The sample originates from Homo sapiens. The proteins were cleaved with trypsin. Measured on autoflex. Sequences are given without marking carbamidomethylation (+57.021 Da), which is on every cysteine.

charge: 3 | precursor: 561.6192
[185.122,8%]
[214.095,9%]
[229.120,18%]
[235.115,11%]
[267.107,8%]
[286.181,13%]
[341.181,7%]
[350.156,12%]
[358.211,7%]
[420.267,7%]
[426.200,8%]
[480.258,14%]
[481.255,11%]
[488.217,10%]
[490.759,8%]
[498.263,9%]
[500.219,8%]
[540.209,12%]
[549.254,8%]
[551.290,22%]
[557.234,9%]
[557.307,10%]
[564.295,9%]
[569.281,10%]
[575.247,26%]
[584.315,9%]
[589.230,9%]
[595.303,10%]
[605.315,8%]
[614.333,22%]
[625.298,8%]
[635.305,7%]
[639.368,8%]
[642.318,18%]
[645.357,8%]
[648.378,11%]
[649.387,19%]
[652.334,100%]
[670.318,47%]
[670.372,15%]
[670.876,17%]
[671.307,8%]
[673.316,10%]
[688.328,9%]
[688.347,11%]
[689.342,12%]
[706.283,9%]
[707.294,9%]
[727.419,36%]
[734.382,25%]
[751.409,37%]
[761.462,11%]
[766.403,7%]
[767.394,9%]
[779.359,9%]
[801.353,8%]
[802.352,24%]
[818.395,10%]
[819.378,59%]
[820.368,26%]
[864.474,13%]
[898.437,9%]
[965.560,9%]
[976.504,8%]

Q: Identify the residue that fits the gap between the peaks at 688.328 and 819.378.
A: The observed gap, 131.050, agrees with the residue mass of methionine (M), 131.040.

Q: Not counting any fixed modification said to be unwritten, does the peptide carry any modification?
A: No reportable modification.

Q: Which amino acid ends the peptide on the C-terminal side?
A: Histidine, i.e. H.

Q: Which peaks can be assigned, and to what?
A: 358.211 -> int LML, 480.258 -> y4, 488.217 -> b4, 498.263 -> y9++, 551.290 -> y5, 557.234 -> b5-H2O, 575.247 -> b5, 635.305 -> y6-NH3, 652.334 -> y6, 670.318 -> b6-H2O, 671.307 -> b6-NH3, 688.328 -> b6, 734.382 -> y7-NH3, 751.409 -> y7, 801.353 -> b7-H2O, 802.352 -> b7-NH3, 819.378 -> b7

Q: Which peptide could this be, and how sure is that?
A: LMNESLMLVTALNPH (confidence 99%)

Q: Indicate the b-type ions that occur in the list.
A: b4, b5, b6 and b7.

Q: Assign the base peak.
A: At m/z 652.334: y6, corresponding to the last 6 residues (TALNPH), charge 1+.

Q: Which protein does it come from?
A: Fumarate hydratase, mitochondrial (FH, P07954), residues 448 to 462.